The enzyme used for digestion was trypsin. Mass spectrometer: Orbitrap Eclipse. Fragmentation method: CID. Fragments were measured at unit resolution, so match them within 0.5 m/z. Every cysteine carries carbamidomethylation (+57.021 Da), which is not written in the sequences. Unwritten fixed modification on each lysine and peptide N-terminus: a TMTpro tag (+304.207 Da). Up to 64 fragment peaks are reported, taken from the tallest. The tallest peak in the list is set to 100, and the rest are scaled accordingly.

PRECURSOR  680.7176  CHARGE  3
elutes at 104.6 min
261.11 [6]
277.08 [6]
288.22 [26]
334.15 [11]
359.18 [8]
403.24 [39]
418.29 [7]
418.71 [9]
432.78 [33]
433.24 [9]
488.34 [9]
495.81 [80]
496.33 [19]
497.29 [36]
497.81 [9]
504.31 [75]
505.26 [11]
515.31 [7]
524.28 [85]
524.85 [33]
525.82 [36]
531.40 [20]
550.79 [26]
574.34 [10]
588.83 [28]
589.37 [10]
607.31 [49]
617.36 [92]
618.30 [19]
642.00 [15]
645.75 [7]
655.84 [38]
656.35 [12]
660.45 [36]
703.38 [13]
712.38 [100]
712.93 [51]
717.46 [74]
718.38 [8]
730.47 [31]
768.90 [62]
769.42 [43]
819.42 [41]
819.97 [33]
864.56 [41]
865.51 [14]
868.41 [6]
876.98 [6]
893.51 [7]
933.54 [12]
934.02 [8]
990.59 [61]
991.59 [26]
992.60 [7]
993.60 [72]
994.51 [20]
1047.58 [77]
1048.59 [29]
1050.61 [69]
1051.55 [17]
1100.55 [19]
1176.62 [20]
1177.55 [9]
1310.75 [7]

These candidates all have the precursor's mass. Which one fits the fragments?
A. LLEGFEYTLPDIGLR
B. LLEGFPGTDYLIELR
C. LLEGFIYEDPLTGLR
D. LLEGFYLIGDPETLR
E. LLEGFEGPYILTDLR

LLEGFEGPYILTDLR (E). The b and y ions that match come to 11 for A, 8 for B, 9 for C, 10 for D and 20 for E.

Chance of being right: 0.99
Explained peaks:
288.22,y2
403.24,y3
418.29,b1
495.81,y8++
504.31,y4
505.26,y4 isotope
515.31,y9-H2O++
524.28,y9++
525.82,b7++
531.40,b2
574.34,b8++
588.83,y10++
617.36,y5
618.30,y5 isotope
655.84,b9++
660.45,b3
703.38,b10-H2O++
712.38,b10++
717.46,b4
718.38,b4 isotope
730.47,y6
768.90,b11++
819.42,b12++
864.56,b5
865.51,b5 isotope
876.98,b13++
893.51,y7
933.54,b14++
990.59,y8
991.59,y8 isotope
993.60,b6
994.51,b6 isotope
1047.58,y9
1048.59,y9 isotope
1050.61,b7
1051.55,b7 isotope
1176.62,y10
1177.55,y10 isotope
1310.75,b9